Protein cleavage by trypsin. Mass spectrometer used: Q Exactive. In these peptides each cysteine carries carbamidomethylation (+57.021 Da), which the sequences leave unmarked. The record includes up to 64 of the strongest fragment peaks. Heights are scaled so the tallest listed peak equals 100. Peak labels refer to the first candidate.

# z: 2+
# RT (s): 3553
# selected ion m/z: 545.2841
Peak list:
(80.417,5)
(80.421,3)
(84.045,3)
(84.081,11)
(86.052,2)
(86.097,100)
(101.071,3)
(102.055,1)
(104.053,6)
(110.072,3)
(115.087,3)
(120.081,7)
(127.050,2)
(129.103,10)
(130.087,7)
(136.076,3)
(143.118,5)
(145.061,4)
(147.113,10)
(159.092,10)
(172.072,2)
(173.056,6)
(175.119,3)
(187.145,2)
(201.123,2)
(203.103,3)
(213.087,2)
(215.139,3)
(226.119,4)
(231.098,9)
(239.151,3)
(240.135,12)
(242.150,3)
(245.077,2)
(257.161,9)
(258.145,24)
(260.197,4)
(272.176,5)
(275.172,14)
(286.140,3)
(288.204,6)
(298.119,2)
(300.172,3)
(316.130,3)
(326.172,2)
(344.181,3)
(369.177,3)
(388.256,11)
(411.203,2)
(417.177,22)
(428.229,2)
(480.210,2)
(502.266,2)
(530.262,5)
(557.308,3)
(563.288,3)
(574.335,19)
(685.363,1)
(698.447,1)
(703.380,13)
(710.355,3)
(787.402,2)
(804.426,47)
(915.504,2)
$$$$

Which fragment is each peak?
147.113 [y1+ +K] | 275.172 [y2+ +Q] | 388.256 [y3+ +I] | 574.335 [y4+ +W] | 703.380 [y5+ +E] | 804.426 [y6+ +T] | 173.056 [b2+ +N[+0.9840]G] | 286.140 [b3+ +I] | 129.103 [y1-H2O+] | 130.087 [y1-NH3+] | 257.161 [y2-H2O+] | 557.308 [y4-NH3+] | 685.363 [y5-H2O+] | 787.402 [y6-NH3+] | 369.177 [b4-H2O+] | 145.061 [a2+] | 258.145 [a3+] | 187.145 [int(IT-CO)] | 203.103 [int(TE-CO)] | 213.087 [int(TE-H2O)] | 215.139 [int(IT)] | 231.098 [int(TE)] | 242.150 [int(IQ)] | 272.176 [int(WI-CO)] | 298.119 [int(EW-H2O)] | 300.172 [int(WI)] | 316.130 [int(EW)] | 326.172 [int(ITE-H2O)] | 344.181 [int(ITE)] | 417.177 [int(TEW)] | 428.229 [int(WIQ)] | 530.262 [int(ITEW)] | 84.045 [imm E-H2O] | 84.081 [imm K-NH3] | 86.097 [imm L/I] | 101.071 [imm Q] | 102.055 [imm E] | 159.092 [imm W]

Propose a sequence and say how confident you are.
1. N[+0.9840]GITEWIQK, very strong

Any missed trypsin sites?
None.